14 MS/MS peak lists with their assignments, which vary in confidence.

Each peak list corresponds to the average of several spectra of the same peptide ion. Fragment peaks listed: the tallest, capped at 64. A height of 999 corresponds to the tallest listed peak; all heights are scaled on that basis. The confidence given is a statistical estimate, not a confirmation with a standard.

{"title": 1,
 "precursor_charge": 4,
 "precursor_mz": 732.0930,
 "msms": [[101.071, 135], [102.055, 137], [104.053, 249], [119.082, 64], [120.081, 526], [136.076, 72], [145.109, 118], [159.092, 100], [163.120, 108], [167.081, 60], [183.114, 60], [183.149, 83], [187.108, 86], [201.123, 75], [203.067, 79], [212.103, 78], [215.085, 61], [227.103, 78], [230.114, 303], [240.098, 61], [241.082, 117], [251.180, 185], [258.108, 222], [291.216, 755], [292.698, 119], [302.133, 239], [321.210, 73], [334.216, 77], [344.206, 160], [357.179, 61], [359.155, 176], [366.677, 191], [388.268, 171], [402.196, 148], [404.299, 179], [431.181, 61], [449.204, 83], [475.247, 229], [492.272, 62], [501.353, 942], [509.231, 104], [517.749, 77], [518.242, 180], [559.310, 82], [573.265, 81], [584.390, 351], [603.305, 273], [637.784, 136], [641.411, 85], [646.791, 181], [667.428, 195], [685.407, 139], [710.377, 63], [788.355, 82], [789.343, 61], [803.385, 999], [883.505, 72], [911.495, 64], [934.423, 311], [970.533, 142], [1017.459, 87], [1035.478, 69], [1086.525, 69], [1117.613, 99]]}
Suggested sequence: [iTRAQ4plex]-AQMQEAMTQEVSDVFSDTTT[Phospho]PIK[iTRAQ4plex] (good)
Share of listed intensity explained: 68% | Backbone bonds with an ion: 10 of 22 | Protein match: Vinculin (Vcl, Q64727) | Taxon: Mus musculus
Fragment assignments: imm. Q 101.071, imm. E 102.055, imm. M 104.053, imm. F 120.081, tag ion 145.109, int(VS) 187.108, int(SD) 203.067, int(TQ-H2O) 212.103, int(TQ) 230.114, int(QE-H2O) 240.098, y3++ 251.180, int(QE) 258.108, y1 291.216, y4-H3PO4++ 292.698, int(VSD) 302.133, b2 344.206, int(QEV) 357.179, int(TQE) 359.155, y2 404.299, int(EVSD) 431.181, int(SDVF) 449.204, b3 475.247, y3 501.353, y4-H3PO4 584.390, b4 603.305, b6 803.385, b7 934.423, b8-H2O 1017.459, b8 1035.478, y8 1086.525

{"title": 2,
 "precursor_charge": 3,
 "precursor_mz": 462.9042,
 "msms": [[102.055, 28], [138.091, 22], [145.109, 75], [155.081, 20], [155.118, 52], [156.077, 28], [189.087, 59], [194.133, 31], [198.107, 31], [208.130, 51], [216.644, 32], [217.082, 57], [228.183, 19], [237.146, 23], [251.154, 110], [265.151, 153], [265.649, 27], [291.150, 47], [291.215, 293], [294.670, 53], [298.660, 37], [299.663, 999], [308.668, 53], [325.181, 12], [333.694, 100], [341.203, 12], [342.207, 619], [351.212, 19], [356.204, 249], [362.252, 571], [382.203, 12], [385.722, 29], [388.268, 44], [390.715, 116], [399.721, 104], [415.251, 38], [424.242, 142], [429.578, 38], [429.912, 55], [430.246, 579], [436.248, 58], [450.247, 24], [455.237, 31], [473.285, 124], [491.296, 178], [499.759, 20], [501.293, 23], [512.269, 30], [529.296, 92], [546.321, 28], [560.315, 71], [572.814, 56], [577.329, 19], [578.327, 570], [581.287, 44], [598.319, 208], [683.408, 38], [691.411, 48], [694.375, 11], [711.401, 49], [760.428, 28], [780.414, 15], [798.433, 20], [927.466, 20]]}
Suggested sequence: [iTRAQ4plex]-RNNS[Phospho]ISEAK[iTRAQ4plex] (firm)
Share of listed intensity explained: 69% | Backbone bonds with an ion: 7 of 8 | Protein match: 1-phosphatidylinositol 4,5-bisphosphate phosphodiesterase beta-3 (Plcb3, P51432) | Taxon: Mus musculus
Fragment assignments: imm. E 102.055, tag ion 145.109, int(SE-CO) 189.087, b2++ 208.130, int(SE) 217.082, y3-H2O++ 237.146, b3++ 265.151, b3++ M+1 265.649, y1 291.215, b4-H3PO4++ 299.663, b5-H3PO4++ 356.204, y2 362.252, b6-H3PO4++ 399.721, b2 415.251, prec-H3PO4+++ 430.246, y3-H2O 473.285, y3 491.296, b8-H3PO4++ 499.759, b3-NH3 512.269, b3 529.296, y4-H2O 560.315, y4 578.327, b4-H3PO4 598.319, y5 691.411, b5-H3PO4 711.401, y6-H3PO4 760.428, b6-H3PO4 798.433

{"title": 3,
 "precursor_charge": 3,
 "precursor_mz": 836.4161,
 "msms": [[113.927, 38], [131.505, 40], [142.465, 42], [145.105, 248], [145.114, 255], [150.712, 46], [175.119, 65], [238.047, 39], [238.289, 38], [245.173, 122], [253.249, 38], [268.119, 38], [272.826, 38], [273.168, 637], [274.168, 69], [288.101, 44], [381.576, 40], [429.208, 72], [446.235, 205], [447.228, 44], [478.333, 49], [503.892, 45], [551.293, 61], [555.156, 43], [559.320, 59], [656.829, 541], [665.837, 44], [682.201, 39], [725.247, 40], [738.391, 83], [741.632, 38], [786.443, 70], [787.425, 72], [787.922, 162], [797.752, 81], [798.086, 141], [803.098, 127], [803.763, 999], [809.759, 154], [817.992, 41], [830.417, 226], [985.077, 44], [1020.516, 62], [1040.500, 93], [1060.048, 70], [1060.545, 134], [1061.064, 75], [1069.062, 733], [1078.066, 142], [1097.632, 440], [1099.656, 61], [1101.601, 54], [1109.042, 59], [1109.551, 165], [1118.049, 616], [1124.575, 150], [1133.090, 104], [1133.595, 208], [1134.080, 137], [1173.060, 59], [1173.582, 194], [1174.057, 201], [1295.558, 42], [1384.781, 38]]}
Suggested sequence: [iTRAQ4plex]-QY[Phospho]LT[Phospho]TLK[iTRAQ4plex]IDFERNYVR (tentative); or [iTRAQ4plex]-QY[Phospho]LTT[Phospho]LK[iTRAQ4plex]IDFERNYVR (speculative); or [iTRAQ4plex]-QYLT[Phospho]T[Phospho]LK[iTRAQ4plex]IDFERNYVR (speculative)
Same sequence; the site is what is uncertain.
Fragment assignments (best match): y1 175.119, a1 245.173, b1 273.168, b1 M+1 274.168, y4 551.293, b10-H3PO4++ 787.425, prec-H3PO4+++ 803.763, prec-H2O+++ 830.417, y15-H3PO4++ 1069.062, b14-NH3++ 1109.042, y15-NH3++ 1109.551, y15++ 1118.049

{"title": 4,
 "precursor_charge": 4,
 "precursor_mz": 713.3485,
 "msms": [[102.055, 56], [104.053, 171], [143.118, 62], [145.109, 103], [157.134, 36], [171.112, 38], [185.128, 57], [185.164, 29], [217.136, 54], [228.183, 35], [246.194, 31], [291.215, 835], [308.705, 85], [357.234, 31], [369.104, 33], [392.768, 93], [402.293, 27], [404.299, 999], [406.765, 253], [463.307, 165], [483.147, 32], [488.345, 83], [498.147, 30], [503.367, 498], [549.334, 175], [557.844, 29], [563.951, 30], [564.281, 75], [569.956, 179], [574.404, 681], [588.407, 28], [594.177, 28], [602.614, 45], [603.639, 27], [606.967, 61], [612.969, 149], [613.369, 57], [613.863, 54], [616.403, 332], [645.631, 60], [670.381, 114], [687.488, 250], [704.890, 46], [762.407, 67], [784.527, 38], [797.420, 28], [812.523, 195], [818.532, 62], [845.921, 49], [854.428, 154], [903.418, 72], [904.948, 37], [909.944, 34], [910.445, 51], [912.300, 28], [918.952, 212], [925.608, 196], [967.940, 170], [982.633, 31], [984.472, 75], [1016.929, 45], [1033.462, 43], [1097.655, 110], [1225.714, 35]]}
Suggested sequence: [iTRAQ4plex]-AK[iTRAQ4plex]QPVIGDQNS[Phospho]DS[Phospho]DEMLAVLK[iTRAQ4plex] (firm)
Share of listed intensity explained: 77% | Backbone bonds with an ion: 15 of 20 | Protein match: Transcriptional regulator ATRX (Atrx, Q61687) | Taxon: Mus musculus
Fragment assignments: imm. E 102.055, imm. M 104.053, int(IG-CO) 143.118, tag ion 145.109, int(LA-CO) 157.134, int(IG) 171.112, int(LA) 185.128, y1 291.215, b3++ 308.705, b4++ 357.234, y2 404.299, b5++ 406.765, b6++ 463.307, b2 488.345, y3 503.367, b8++ 549.334, y4 574.404, a3 588.407, b3 616.403, b10++ 670.381, y5 687.488, b11-H3PO4++ 704.890, b12-H3PO4++ 762.407, a5 784.527, b5 812.523, y6 818.532, b14-H3PO4++ 903.418, b6 925.608, b15-H3PO4++ 967.940, b7 982.633, b15++ 1016.929, b16-H3PO4++ 1033.462, b8 1097.655, b9 1225.714

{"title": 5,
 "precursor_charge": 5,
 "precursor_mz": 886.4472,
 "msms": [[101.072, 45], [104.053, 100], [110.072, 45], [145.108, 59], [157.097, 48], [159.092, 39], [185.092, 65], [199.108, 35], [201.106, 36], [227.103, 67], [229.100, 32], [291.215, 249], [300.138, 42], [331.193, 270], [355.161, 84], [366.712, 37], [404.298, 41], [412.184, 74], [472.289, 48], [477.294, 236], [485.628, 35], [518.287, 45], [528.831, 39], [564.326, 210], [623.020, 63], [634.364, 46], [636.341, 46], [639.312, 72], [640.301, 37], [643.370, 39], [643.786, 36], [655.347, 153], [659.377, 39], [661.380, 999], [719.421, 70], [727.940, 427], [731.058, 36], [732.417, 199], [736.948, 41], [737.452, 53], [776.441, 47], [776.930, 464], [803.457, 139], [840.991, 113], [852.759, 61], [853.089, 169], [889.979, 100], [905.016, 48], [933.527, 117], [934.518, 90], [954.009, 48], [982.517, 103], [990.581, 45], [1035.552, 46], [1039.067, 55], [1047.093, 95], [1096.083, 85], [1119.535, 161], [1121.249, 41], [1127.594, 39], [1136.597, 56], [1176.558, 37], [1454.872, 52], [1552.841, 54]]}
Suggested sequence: [iTRAQ4plex]-FGRK[iTRAQ4plex]PS[Phospho]LIGLDPEQGLNPMAYTQHC[Carbamidomethyl]ITTMAAPSWK[iTRAQ4plex] (firm)
Share of listed intensity explained: 87% | Backbone bonds with an ion: 16 of 34 | Protein match: Phosphatidylinositol 3,4,5-trisphosphate-dependent Rac exchanger 1 protein (Prex1, Q69ZK0) | Taxon: Mus musculus
Fragment assignments: imm. Q 101.072, imm. M 104.053, imm. H 110.072, tag ion 145.108, int(PS-CO) 157.097, imm. W 159.092, int(PS) 185.092, int(PE-CO) 199.108, int(PM-CO) 201.106, int(PE) 227.103, int(PM) 229.100, y1 291.215, int(PMA) 300.138, y4++ 331.193, int(PEQ) 355.161, y5++ 366.712, int(PEQG) 412.184, b6-H3PO4++ 472.289, y2 477.294, b7-H3PO4++ 528.831, y3 564.326, b8++ 634.364, b14+++ 636.341, int(PEQGLN) 639.312, y4-H2O 643.370, b15+++ 655.347, y4 661.380, b10++ 719.421, b11-H3PO4++ 727.940, b17+++ 731.058, y5 732.417, b11++ 776.930, y6 803.457, b13-H3PO4++ 840.991, b13++ 889.979, b14-H3PO4++ 905.016, b15-H3PO4++ 933.527, b14++ 954.009, b15++ 982.517, y8 1035.552, b16++ 1039.067, b17-H3PO4++ 1047.093, b17++ 1096.083, y18++ 1119.535, y9 1136.597, y19++ 1176.558, b11-H3PO4 1454.872, b11 1552.841

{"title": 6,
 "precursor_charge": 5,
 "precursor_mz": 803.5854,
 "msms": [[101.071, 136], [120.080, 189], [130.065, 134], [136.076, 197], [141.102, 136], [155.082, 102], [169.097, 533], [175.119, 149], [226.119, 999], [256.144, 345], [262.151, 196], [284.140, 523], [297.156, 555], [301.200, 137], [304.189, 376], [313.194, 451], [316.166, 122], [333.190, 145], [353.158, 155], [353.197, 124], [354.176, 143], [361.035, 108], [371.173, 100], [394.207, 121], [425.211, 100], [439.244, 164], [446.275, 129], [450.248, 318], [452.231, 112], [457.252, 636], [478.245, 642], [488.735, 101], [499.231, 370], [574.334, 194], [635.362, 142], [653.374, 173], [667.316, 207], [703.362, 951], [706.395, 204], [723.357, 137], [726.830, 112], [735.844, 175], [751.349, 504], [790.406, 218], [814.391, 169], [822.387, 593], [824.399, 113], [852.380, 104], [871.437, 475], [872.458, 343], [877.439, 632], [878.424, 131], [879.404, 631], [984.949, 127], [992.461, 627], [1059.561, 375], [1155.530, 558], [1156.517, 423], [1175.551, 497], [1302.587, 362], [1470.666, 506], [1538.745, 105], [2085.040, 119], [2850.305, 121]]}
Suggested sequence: [iTRAQ4plex]-GVSS[Phospho]PVAGPAQPPPWPQPAPWSQPAFYDSSEQIASR (fair); or [iTRAQ4plex]-GVS[Phospho]SPVAGPAQPPPWPQPAPWSQPAFYDSSEQIASR (speculative)
Same sequence; the site is what is uncertain.
Protein match: Synaptopodin-2 (Synpo2, Q91YE8) | Taxon: Mus musculus
Fragment assignments (best match): imm. Q 101.071, imm. F 120.080, imm. Y 136.076, int(PA-CO) 141.102, int(GP) 155.082, int(PA) 169.097, y1 175.119, int(QP) 226.119, int(PW-CO) 256.144, y2 262.151, int(PW) 284.140, int(PAQ) 297.156, b2 301.200, y3-NH3 316.166, y3 333.190, int(PWS-H2O) 353.158, int(GPAQ) 354.176, int(PWS) 371.173, int(PAQP) 394.207, y4 446.275, int(PAPW) 452.231, b4-H3PO4 457.252, int(PPPW) 478.245, int(PWSQ) 499.231, y5 574.334, b6-H3PO4 653.374, int(PAPWSQ) 667.316, y6 703.362, a6 723.357, y13-H2O++ 726.830, y13++ 735.844, b6 751.349, y7 790.406, b7 822.387, y8 877.439, b8 879.404, y17++ 984.949, y9 992.461, y10 1155.530, y10 M+1 1156.517, b11 1175.551, y11 1302.587, y13 1470.666

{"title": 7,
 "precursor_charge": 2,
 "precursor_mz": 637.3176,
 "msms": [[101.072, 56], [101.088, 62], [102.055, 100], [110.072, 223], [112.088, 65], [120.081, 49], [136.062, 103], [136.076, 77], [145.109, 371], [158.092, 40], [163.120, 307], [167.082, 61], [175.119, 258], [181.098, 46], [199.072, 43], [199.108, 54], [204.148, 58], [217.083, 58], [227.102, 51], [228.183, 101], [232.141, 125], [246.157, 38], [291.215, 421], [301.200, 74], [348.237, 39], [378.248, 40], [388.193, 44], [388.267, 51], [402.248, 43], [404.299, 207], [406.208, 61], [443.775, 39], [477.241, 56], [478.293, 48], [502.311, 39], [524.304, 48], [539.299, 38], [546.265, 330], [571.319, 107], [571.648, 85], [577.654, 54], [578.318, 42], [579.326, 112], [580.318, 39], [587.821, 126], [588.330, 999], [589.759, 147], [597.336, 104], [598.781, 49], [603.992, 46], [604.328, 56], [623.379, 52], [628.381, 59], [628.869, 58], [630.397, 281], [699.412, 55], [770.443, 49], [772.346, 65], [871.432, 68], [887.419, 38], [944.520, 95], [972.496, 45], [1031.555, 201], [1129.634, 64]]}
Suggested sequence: [iTRAQ4plex]-SSSAS[Phospho]PELK[iTRAQ4plex] (firm)
Share of listed intensity explained: 47% | Backbone bonds with an ion: 6 of 8 | Protein match: Serine/arginine repetitive matrix protein 2 (Srrm2, Q8BTI8) | Taxon: Mus musculus
Fragment assignments: imm. E 102.055, tag ion 145.109, int(PE-CO) 199.108, a1 204.148, int(PE) 227.102, b1 232.141, y1 291.215, b3-H2O 388.193, y2 404.299, b3 406.208, b4 477.241, b5-H3PO4 546.265, prec-H3PO4++ 588.330, y4 630.397, y5-H3PO4 699.412, y8-H3PO4 944.520

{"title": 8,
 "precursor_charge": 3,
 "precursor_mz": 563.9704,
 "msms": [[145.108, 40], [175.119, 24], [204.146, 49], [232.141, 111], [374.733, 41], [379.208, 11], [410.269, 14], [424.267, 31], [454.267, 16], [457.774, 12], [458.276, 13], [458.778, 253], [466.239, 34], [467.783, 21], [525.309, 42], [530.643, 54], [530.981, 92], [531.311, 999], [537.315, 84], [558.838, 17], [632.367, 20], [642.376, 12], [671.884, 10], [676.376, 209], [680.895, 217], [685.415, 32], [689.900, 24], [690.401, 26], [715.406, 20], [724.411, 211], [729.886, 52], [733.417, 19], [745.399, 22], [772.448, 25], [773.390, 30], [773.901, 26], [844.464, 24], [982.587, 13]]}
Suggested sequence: [iTRAQ4plex]-SPFK[iTRAQ4plex]VS[Phospho]PLSFGR (firm)
Share of listed intensity explained: 73% | Backbone bonds with an ion: 8 of 11 | Protein match: Caveolae-associated protein 2 (Cavin2, Q63918) | Taxon: Mus musculus
Fragment assignments: tag ion 145.108, y1 175.119, a1 204.146, b1 232.141, b4++ 374.733, y3 379.208, b5++ 424.267, b6-H3PO4++ 458.778, y4 466.239, prec-H3PO4+++ 531.311, y9-H3PO4++ 558.838, y10-H3PO4++ 632.367, y6 676.376, b10-H3PO4++ 680.895, b10++ 729.886, y7-H3PO4 745.399, y8-H3PO4 844.464

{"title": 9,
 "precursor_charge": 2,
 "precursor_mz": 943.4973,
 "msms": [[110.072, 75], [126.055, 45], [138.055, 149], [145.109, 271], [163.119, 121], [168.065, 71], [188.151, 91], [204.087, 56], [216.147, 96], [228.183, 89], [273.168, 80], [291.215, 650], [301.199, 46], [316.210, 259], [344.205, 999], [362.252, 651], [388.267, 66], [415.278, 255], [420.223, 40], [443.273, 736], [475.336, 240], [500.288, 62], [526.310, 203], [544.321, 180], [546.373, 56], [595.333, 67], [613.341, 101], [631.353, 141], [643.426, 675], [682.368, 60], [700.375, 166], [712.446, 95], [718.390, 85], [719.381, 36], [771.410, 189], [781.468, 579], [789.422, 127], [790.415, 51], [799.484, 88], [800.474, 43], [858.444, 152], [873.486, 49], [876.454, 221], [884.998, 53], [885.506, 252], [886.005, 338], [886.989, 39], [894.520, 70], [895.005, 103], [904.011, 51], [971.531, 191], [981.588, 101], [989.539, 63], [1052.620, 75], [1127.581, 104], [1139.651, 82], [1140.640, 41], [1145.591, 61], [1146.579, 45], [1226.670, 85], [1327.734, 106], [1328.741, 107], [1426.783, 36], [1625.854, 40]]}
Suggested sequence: [iTRAQ4plex]-AGAVTSSASLSS[Phospho]PALAK[iTRAQ4plex] (good)
Share of listed intensity explained: 69% | Backbone bonds with an ion: 15 of 16 | Protein match: Treacle protein (Tcof1, O08784) | Taxon: Mus musculus
Fragment assignments: tag ion 145.109, a1 188.151, b1 216.147, b2 273.168, y1 291.215, a3 316.210, b3 344.205, y2 362.252, a4 415.278, b4 443.273, y3 475.336, b5-H2O 526.310, b5 544.321, y4 546.373, b6-H2O 613.341, b6 631.353, y5 643.426, b7-H2O 700.375, y6-H3PO4 712.446, b7 718.390, b7 M+1 719.381, b8-H2O 771.410, b8 789.422, b8 M+1 790.415, y7-H3PO4 799.484, y7-H3PO4 M+1 800.474, b9-H2O 858.444, b9 876.454, b10-H2O 971.531, b10 989.539, b12-H3PO4 1145.591, b12-H3PO4 M+1 1146.579

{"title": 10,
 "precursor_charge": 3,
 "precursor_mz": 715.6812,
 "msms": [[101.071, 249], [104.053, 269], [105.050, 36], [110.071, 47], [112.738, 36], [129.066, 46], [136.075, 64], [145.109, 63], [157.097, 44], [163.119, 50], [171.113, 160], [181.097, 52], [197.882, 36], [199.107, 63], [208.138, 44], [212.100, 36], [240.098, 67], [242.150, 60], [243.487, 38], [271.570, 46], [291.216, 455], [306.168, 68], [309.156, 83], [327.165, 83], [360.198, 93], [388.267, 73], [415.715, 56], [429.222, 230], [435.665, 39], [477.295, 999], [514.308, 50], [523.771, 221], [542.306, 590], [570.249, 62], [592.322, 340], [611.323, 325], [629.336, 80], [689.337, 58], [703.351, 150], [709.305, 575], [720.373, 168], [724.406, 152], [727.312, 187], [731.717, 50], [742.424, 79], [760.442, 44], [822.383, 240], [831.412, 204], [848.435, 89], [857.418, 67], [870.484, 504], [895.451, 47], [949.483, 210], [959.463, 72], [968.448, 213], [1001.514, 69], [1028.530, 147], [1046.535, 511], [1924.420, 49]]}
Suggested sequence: [iTRAQ4plex]-SQS[Phospho]LSLQMPTQQDWK[iTRAQ4plex] (firm)
Share of listed intensity explained: 82% | Backbone bonds with an ion: 10 of 14 | Protein match: AMP deaminase 3 (Ampd3, O08739) | Taxon: Mus musculus
Fragment assignments: imm. Q 101.071, imm. M 104.053, tag ion 145.109, int(PT-CO) 171.113, int(PT-H2O) 181.097, int(PT) 199.107, int(LQ) 242.150, y1 291.216, int(PTQ-H2O) 309.156, int(PTQ) 327.165, b2 360.198, y5-H2O++ 415.715, b3-H3PO4 429.222, y2 477.295, y7++ 523.771, b4-H3PO4 542.306, int(PTQQD) 570.249, y3 592.322, b5-H3PO4 629.336, y4-NH3 703.351, b5-H2O 709.305, y4 720.373, b5 727.312, b6-H3PO4 742.424, b6-H2O 822.383, y5-NH3 831.412, y5 848.435, b7-H3PO4 870.484, y6 949.483, b7 968.448, b8-H3PO4 1001.514, y7-H2O 1028.530, y7 1046.535

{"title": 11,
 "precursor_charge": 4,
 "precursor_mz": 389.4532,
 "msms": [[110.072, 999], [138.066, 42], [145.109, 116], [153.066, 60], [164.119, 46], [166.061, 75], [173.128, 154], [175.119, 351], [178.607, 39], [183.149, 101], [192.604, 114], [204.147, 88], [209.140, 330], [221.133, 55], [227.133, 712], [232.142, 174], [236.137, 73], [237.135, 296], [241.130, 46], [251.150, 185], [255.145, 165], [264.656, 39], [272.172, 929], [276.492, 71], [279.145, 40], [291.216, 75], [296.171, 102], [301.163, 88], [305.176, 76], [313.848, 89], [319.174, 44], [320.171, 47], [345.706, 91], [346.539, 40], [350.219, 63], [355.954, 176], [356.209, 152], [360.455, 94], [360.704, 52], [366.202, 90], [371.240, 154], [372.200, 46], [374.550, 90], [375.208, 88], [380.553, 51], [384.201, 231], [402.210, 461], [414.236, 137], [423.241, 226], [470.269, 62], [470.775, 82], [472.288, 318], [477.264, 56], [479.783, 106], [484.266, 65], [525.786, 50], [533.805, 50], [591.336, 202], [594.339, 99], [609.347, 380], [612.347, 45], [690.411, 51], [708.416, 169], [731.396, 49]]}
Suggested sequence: [iTRAQ4plex]-SST[Phospho]PLHVHTVPR (good); or [iTRAQ4plex]-SS[Phospho]TPLHVHTVPR (speculative)
Same sequence; the site is what is uncertain.
Share of listed intensity explained: 67% | Backbone bonds with an ion: 11 of 11 | Protein match: Transcription factor ETV6 (Etv6, P97360) | Taxon: Mus musculus
Fragment assignments (best match): imm. H 110.072, tag ion 145.109, y1 175.119, a1 204.147, int(HV-CO) 209.140, b1 232.142, int(HV) 237.135, int(LH) 251.150, y2-NH3 255.145, y9++++ 264.656, y2 272.172, y5-H2O++ 296.171, b2-H2O 301.163, y5++ 305.176, b2 319.174, y6-H2O++ 345.706, int(LHV) 350.219, y3 371.240, b6-H3PO4++ 375.208, b3-H3PO4 402.210, y7-H2O++ 414.236, y7++ 423.241, y8-H2O++ 470.775, y4 472.288, y8++ 479.783, y5-H2O 591.336, y5 609.347, b5-H3PO4 612.347, y6-H2O 690.411, y6 708.416

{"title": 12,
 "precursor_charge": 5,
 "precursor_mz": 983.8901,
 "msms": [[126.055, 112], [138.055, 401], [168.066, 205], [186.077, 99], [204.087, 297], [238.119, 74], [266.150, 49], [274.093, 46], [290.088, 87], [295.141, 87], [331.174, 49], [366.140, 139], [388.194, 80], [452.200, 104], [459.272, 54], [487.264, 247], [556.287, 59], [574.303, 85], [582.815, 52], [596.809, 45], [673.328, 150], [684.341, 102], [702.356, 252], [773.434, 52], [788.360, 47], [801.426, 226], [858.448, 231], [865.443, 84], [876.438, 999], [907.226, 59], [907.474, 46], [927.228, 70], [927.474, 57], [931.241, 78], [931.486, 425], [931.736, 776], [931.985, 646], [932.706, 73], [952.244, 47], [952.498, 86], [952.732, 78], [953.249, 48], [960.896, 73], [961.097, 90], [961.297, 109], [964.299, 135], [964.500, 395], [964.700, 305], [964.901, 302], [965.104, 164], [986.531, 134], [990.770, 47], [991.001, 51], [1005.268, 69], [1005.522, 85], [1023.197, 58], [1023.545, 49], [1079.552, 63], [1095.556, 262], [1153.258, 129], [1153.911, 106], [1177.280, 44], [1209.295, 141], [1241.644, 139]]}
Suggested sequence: [iTRAQ4plex]-GEGVSQVGPGT[Phospho]PPAPESPRK[iTRAQ4plex]PISGVQGNDPGISLPQRDDGESQPR (fair); or [iTRAQ4plex]-GEGVSQVGPGTPPAPES[Phospho]PRK[iTRAQ4plex]PISGVQGNDPGISLPQRDDGESQPR (speculative)
Same sequence; the site is what is uncertain.
Protein match: 182 kDa tankyrase-1-binding protein (Tnks1bp1, P58871) | Taxon: Mus musculus
Fragment assignments (best match): int(PPA) 266.150, b2 331.174, b3 388.194, y8++ 452.200, a4 459.272, b4 487.264, b5-H2O 556.287, b5 574.303, y6 673.328, b6-H2O 684.341, b6 702.356, a7 773.434, y7 788.360, b7 801.426, b8 858.448, b23+++ 865.443, y16++ 876.438, prec-H3PO4^5 964.299, y26+++ 964.500, b11-H3PO4 1095.556, y31+++ 1153.258, y33+++ 1209.295, y34+++ 1241.644

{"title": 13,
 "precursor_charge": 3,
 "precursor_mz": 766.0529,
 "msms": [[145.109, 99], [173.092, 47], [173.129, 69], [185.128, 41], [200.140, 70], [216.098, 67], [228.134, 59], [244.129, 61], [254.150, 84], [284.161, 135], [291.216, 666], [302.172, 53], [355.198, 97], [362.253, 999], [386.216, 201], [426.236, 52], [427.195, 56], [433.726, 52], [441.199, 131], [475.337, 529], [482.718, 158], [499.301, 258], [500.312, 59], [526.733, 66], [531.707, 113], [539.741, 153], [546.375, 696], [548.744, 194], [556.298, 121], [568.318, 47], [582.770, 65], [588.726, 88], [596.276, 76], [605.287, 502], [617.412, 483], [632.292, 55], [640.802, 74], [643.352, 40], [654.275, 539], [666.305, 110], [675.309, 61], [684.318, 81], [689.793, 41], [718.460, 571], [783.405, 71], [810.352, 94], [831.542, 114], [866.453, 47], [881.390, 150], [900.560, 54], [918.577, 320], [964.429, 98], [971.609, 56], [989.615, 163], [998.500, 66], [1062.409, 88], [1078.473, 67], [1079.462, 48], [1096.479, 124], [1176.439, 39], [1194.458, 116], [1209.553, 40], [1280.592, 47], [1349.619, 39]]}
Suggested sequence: [iTRAQ4plex]-SAT[Phospho]ISGS[Phospho]ATNLASLTAALAK[iTRAQ4plex] (speculative); or [iTRAQ4plex]-S[Phospho]ATISGS[Phospho]ATNLASLTAALAK[iTRAQ4plex] (speculative); or [iTRAQ4plex]-S[Phospho]ATIS[Phospho]GSATNLASLTAALAK[iTRAQ4plex] (speculative); or [iTRAQ4plex]-SAT[Phospho]IS[Phospho]GSATNLASLTAALAK[iTRAQ4plex] (speculative)
Same sequence; the site is what is uncertain.
Fragment assignments (best match): tag ion 145.109, int(AT) 173.092, int(LA) 185.128, int(NL-CO) 200.140, int(TN) 216.098, int(NL) 228.134, int(TAA) 244.129, int(SLT-H2O) 284.161, y1 291.216, int(SLT) 302.172, y2 362.253, b3-H3PO4 386.216, y3 475.337, b4-H3PO4 499.301, b4-H3PO4 M+1 500.312, y4 546.375, y5 617.412, b6-H3PO4 643.352, b5-H2O 666.305, y6 718.460, b7-H3PO4 810.352, y7 831.542, b8-H3PO4 881.390, y8-H2O 900.560, y8 918.577, y9-H2O 971.609, y9 989.615, b9-H2O 1062.409, b10-H3PO4 1096.479, b10-H2O 1176.439, b10 1194.458, b12-H3PO4 1280.592

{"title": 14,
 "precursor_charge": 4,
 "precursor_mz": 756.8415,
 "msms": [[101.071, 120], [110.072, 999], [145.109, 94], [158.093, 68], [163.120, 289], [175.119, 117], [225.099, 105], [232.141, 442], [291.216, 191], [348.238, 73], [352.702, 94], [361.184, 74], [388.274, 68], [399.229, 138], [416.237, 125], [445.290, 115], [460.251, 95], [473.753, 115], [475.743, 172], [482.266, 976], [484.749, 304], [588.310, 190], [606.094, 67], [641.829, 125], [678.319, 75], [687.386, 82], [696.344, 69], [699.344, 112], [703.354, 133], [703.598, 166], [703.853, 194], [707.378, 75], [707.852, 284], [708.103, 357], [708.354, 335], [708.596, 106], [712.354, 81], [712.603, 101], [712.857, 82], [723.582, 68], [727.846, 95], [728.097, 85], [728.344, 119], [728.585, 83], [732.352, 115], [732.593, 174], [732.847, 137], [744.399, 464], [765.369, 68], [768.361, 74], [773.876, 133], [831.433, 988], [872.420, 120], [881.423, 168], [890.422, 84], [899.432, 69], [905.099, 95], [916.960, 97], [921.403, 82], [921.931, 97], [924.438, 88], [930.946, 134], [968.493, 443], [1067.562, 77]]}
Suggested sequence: [iTRAQ4plex]-DRPRQPS[Phospho]PS[Phospho]QSSDSQVHSGVQVEGR (tentative); or [iTRAQ4plex]-DRPRQPS[Phospho]PSQSS[Phospho]DSQVHSGVQVEGR (speculative); or [iTRAQ4plex]-DRPRQPS[Phospho]PSQS[Phospho]SDSQVHSGVQVEGR (speculative)
Same sequence; the site is what is uncertain.
Fragment assignments (best match): imm. Q 101.071, imm. H 110.072, tag ion 145.109, y1-NH3 158.093, y1 175.119, int(HS) 225.099, y2 232.141, y3 361.184, b5++ 399.229, b2 416.237, y4 460.251, y9-H2O++ 475.743, b7-H3PO4++ 482.266, y9++ 484.749, y5 588.310, y12++ 641.829, b10-H3PO4++ 678.319, y6 687.386, y13++ 699.344, prec-H3PO4++++ 732.352, prec-H3PO4++++ M+1 732.593, prec-H3PO4++++ M+2 732.847, y7 744.399, y8 831.433, y9 968.493, y10 1067.562

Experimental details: The material is from Mus musculus. Dissociation method: HCD.